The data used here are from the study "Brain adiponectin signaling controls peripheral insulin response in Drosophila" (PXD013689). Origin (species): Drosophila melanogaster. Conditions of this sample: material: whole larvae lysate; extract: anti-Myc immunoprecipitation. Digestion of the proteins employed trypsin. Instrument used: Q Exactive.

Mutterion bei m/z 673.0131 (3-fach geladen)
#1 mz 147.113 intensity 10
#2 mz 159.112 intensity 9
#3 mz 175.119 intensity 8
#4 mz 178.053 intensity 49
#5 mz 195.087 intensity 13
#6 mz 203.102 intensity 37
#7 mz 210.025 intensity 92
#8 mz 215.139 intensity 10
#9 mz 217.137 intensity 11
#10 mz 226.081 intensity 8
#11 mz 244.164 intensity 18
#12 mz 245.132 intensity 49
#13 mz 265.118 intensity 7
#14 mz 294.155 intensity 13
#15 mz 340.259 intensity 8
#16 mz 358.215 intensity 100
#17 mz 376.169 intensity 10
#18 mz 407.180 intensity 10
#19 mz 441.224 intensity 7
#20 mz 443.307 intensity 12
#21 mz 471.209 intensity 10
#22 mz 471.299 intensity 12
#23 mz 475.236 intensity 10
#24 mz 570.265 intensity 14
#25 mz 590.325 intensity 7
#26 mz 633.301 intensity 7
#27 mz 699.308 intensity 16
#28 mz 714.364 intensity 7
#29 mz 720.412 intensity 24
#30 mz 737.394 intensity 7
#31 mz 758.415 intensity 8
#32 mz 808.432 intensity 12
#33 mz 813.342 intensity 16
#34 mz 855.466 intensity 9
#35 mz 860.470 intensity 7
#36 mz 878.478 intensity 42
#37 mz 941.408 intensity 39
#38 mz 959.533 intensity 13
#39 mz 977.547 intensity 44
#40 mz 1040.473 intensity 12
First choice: GHVFEENQVVGTPMFVVK
Probability: 99%
Other candidates: none found
Molecular formula: C92H141N23O26S
Calculated monoisotopic mass: 2016.0139 Da
Cleavages seen: 11 of 17
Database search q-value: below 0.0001
Protein match: Eukaryotic translation elongation factor 2 (eEF2, P13060)
Position in protein: 754-771
Order taken from the database: G1-H2, G11-T12, P13-V17
Peak identities: 147.113 y(1), 195.087 b(2), 294.155 b(3), 376.169 int PMF, 407.180 b(7)²⁺, 441.224 b(4), 471.209 b(8)²⁺, 475.236 int PMFV, 570.265 b(5), 699.308 b(6), 720.412 y(6), 860.470 y(8)-H2O, 878.478 y(8), 941.408 b(8), 959.533 y(9)-H2O, 977.547 y(9), 1040.473 b(9)